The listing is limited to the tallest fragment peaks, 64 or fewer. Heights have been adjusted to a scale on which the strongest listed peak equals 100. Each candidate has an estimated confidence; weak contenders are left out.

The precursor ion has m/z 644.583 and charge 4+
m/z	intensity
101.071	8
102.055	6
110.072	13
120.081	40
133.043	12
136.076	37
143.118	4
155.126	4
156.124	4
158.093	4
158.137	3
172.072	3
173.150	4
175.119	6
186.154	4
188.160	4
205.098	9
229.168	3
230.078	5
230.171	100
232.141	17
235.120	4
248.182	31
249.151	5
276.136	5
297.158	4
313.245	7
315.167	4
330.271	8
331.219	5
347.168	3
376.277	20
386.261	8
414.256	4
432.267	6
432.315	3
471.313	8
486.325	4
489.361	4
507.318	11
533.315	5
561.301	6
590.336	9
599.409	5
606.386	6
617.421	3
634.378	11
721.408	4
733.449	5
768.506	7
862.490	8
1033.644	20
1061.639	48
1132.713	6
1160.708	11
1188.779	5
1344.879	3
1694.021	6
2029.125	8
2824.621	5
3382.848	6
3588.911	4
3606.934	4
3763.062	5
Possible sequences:
1. (+229.16)-GLAYVEYENESQASQAVMK(+229.16) (probable, 90%)
Modifications: a TMT 6/10/11-plex tag on the N-terminus and a TMT 6/10/11-plex tag on K19
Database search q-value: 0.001
Stretches of unproven order: G1-A3, Y7-A16
Peaks accounted for: immonium Q at 101.071; immonium E at 102.055; immonium Y at 136.076; intact tag at 230.171; y(1) at 376.277; b(3) at 471.313; y(2) at 507.318; y(3) at 606.386; b(4) at 634.378; b(5) at 733.449; b(6) at 862.490

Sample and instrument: The sample originates from Homo sapiens. Experimental condition: strain: iPSC line with NKX2-1 GFP and SFTPC tdTomato reporters; material: iPSC-derived alveolar epithelial type 2 cells; genotype: doxycycline-inducible KRAS G12D in AAVS1; extract: whole proteome; tmt mix: doxycycline vs vehicle. The enzyme used for digestion was trypsin. The experiment used Q Exactive HF-X as its mass spectrometer. Fragment m/z values are singly charged equivalents where a charge could be assigned, and as recorded otherwise.